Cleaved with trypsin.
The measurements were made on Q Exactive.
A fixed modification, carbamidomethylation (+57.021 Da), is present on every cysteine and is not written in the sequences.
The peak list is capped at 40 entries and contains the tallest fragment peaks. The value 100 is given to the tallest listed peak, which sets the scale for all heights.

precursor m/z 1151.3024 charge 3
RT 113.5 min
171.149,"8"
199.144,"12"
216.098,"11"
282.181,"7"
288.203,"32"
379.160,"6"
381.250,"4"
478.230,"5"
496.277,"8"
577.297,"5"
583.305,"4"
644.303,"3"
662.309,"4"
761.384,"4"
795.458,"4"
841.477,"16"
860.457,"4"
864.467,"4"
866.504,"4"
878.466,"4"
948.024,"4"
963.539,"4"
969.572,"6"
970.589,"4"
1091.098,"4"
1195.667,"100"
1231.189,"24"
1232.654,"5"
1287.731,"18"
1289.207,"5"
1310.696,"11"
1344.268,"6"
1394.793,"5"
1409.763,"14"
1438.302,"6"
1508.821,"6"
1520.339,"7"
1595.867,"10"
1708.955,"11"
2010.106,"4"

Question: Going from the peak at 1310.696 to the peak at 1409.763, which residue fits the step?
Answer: The spacing comes out at 99.067. That corresponds to valine (V), residue mass 99.068.

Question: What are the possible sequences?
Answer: {"VVSQYSTLLAPLAVDSVLSVVDPEKPEIVDLR": "99%"}

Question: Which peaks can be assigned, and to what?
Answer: 171.15 = a2, 199.14 = b2, 216.10 = int(SQ), 282.18 = int(LAP), 288.20 = y2, 379.16 = int(SQY), 381.25 = int(PLAV), 478.23 = int(VSQY), 496.28 = int(PLAVD), 577.30 = b5, 583.31 = int(PLAVDS), 841.48 = y7, 860.46 = b8-H2O, 878.47 = b8, 948.02 = y17++, 969.57 = y8, 1195.67 = y10, 1231.19 = y23++, 1287.73 = y24++, 1310.70 = y11, 1344.27 = y25++, 1394.79 = y26++, 1409.76 = y12, 1438.30 = y27++, 1508.82 = y13, 1595.87 = y14, 1708.96 = y15